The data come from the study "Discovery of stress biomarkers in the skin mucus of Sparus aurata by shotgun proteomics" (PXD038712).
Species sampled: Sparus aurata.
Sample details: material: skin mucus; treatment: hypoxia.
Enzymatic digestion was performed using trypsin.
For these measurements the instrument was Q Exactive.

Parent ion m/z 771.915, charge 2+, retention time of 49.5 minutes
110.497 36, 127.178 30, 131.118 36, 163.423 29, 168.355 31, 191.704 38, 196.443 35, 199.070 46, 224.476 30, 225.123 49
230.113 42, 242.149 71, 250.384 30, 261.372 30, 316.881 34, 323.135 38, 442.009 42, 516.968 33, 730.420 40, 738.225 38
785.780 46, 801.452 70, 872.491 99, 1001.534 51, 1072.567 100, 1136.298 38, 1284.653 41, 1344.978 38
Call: LQQTAEAATVLNQR
Match probability: 90%
Modified residues: none
Intensity explained: 45%
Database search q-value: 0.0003
Species: Sparus aurata
Measured neutral mass: 1541.815 Da
Order not shown by the fragments: L1-Q2, Q3-T4, T9-R14
Assigned peaks: b2-NH3 at 225.123, int. QT at 230.113, b2 at 242.149, y6 at 730.420, y7 at 801.452, y8 at 872.491, y9 at 1001.534, y10 at 1072.567, y12-NH3 at 1284.653